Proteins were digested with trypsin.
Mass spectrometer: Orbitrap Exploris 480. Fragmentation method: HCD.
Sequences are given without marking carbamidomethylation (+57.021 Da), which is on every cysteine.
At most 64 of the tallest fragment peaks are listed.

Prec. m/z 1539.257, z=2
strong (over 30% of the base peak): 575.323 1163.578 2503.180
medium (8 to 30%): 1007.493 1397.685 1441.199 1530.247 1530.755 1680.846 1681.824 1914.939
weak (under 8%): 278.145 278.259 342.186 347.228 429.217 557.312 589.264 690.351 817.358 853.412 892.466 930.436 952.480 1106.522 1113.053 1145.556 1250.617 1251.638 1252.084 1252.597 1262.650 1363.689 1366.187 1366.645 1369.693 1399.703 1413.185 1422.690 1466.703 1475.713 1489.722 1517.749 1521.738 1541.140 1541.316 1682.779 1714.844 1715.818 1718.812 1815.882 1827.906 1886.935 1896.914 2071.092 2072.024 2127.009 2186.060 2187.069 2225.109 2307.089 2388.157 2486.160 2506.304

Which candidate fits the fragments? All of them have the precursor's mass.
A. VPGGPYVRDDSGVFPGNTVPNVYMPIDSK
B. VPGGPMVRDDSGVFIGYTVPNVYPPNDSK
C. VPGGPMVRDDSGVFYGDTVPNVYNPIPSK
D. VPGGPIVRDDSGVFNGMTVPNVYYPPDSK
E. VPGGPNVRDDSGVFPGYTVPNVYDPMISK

The answer is VPGGPNVRDDSGVFPGYTVPNVYDPMISK, option E.

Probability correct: 99%
Assignments:
ion	m/z
int(PMI)	342.186
y3	347.228
int(PMIS)	429.217
y5-H2O	557.312
y5	575.323
int(PNVYD)	589.264
y6	690.351
y7	853.412
b9	892.466
y8	952.480
b10	1007.493
b22^2	1113.053
y10-H2O	1145.556
y10	1163.578
b13	1250.617
b24^2	1252.084
y11	1262.650
y12	1363.689
a14	1369.693
b14	1397.685
b27^2	1422.690
y27^2	1441.199
y28^2	1489.722
precursor-H2O^2	1530.247
precursor-NH3^2	1530.755
y15	1680.846
b17	1714.844
b18	1815.882
y16	1827.906
a19	1886.935
b19-H2O	1896.914
b19	1914.939
y20	2186.060
y20+i	2187.069
b22	2225.109
b23	2388.157
b24-NH3	2486.160
b24	2503.180